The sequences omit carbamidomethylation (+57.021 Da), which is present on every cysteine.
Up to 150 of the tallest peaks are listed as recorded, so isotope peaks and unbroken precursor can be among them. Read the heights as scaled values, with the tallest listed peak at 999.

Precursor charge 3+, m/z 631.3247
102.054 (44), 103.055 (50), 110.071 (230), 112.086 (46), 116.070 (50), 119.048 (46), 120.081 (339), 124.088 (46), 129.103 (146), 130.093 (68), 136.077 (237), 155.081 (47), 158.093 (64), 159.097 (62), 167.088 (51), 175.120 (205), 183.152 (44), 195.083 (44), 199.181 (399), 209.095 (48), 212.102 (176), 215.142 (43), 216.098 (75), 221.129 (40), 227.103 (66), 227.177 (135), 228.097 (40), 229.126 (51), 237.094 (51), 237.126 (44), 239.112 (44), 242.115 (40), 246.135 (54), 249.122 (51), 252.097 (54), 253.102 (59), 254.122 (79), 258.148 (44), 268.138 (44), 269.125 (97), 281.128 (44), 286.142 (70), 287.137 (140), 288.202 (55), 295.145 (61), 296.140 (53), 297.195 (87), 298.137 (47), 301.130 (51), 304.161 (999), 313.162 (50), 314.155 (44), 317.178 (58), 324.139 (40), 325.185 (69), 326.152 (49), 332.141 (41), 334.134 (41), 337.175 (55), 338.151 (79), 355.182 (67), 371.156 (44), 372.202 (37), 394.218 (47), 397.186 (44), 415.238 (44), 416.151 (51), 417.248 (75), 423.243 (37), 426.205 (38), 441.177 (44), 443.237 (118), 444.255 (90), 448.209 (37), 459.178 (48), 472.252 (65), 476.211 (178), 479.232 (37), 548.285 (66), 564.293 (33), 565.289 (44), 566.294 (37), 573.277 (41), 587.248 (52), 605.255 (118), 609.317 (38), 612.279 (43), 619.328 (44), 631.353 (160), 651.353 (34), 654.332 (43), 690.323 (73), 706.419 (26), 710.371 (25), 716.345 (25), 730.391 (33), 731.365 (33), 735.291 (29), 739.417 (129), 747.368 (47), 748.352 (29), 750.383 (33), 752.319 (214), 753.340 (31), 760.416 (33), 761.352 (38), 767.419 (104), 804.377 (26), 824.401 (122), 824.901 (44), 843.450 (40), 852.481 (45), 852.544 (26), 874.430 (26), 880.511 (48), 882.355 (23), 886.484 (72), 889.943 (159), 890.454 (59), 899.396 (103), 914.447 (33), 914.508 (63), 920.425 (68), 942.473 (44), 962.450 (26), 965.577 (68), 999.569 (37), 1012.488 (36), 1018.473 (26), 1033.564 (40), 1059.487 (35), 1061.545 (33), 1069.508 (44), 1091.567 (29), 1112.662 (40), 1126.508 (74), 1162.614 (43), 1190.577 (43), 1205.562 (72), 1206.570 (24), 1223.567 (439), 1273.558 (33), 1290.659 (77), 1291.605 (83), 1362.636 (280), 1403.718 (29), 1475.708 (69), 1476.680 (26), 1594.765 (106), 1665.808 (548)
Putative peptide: LLATNRPGGLFFEGDER (0.99)
Modified residues: none; Elemental formula: C84H130N24O26; Mass error: -3.5 ppm; Share of listed intensity explained: 50%; Backbone bonds with an ion: 14 of 16; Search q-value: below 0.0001; Source protein: Hormone-sensitive lipase (LIPE, G1SCF1); Protein positions: 452-468; Stretches of unproven order: N5-R6, G14-D15
Peak identities: 304.16 -> y2, 1665.81 -> y15, 1223.57 -> y11, 199.18 -> a2, 120.08 -> immonium F, 1362.64 -> y12-NH3, 752.32 -> y6, 175.12 -> y1, 476.21 -> y4, 212.10 -> int PGG, 889.94 -> y16++, 287.14 -> y2-NH3, 227.18 -> b2, 824.40 -> y15-H2O++, 605.26 -> y5, 443.24 -> int ATNR, 1594.77 -> y14, 899.40 -> y7, 216.10 -> int TN, 1126.51 -> y10, 1205.56 -> y11-H2O, 325.19 -> int PGGL, 1475.71 -> y13-H2O, 158.09 -> y1-NH3, 295.15 -> int FF, 587.25 -> y5-H2O, 880.51 -> b9, 459.18 -> y4-NH3, 747.37 -> y13++, 155.08 -> int PG, 112.09 -> immonium R-NH3, 824.90 -> y15-H2O++ iso1, 102.05 -> immonium E, 619.33 -> int PGGLFF, 1069.51 -> y9, 612.28 -> y11++, 372.20 -> int TNR, 1012.49 -> y8, 735.29 -> y6-NH3, 1476.68 -> y13-NH3, 1206.57 -> y11-H2O iso1, 882.36 -> y7-NH3

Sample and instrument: Sample source (organism): Oryctolagus cuniculus cuniculus. The study asks whether 18 generations of selection for daily growth in a paternal rabbit line changed seminal traits, seminal plasma and sperm proteome, and fertility, comparing two groups re-derived from vitrified embryos. This dataset is the spectral library for spermatozoon membrane proteins, built from a pool of all membrane samples. Conditions of this sample: strain: paternal line R; material: spermatozoa. Protease: trypsin. Acquired on TripleTOF 5600.